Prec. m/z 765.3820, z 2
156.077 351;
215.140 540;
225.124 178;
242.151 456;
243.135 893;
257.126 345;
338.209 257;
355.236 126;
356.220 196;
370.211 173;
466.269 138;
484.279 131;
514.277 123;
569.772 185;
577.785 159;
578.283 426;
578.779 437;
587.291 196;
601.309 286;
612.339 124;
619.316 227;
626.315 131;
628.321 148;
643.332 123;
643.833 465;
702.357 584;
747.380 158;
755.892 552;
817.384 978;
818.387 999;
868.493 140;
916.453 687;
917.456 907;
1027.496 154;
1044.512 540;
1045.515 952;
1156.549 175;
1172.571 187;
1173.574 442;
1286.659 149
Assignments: nothing assigned
Likeliest peptide: unidentified
Precursor neutral mass: 1528.749 Da

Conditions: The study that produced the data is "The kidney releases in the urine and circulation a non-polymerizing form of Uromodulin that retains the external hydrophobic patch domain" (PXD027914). The biological material was derived from Homo sapiens. Sample conditions: method: Orbitrap Fusion Lumos, chymotrypsin digest, EThcD. Peptides were produced with chymotrypsin as the protease. For these spectra the fragmentation method was HCD.